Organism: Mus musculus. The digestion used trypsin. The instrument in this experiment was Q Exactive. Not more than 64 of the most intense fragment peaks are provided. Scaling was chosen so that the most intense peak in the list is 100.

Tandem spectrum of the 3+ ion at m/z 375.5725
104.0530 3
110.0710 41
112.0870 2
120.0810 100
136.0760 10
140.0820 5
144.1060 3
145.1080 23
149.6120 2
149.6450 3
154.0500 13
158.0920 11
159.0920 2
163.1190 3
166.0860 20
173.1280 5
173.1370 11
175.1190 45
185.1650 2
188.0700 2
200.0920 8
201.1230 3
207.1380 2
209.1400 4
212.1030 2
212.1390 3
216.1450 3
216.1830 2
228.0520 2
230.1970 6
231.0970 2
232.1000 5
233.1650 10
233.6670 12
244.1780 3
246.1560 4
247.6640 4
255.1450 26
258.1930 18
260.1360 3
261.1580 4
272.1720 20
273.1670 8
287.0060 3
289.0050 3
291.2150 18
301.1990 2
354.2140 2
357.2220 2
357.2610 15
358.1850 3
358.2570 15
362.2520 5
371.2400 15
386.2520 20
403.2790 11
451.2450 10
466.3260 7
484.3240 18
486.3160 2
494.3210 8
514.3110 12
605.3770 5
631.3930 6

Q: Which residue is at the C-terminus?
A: The residue is arginine (R).

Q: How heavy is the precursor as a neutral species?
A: 1123.696 Da, obtained as 3 × (m/z − 1.00728).

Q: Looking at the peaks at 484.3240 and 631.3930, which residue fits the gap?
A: Measured gap 147.0690 versus residue mass 147.0684: a match to phenylalanine (F).

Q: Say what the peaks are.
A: 175.1190: y1; 272.1720: y2; 371.2400: y3; 484.3240: y4; 631.3930: y5; 258.1930: b1; 357.2610: b2; 494.3210: b3; 247.6640: b3++; 158.0920: y1-NH3; 255.1450: y2-NH3; 354.2140: y3-NH3; 230.1970: a1; 466.3260: a3; 233.1650: internal FI-CO; 261.1580: internal FI; 110.0710: imm H; 112.0870: imm R-NH3; 120.0810: imm F; 145.1080: cleaved tag

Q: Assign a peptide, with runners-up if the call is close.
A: [iTRAQ4plex]-IVHFIVPR
Probability: 99%

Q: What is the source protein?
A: Phosphatidylinositol-3,5-bisphosphate 3-phosphatase MTMR6 (Mtmr6, Q8VE11), residues 77 to 84.

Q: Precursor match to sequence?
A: The calculated m/z is 375.5735, so the error is -2.8 ppm.

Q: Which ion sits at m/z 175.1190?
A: The m/z 175.1190 peak is y1, meaning the last residue (R), charge 1+.

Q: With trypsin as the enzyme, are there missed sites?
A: Missed sites: 0.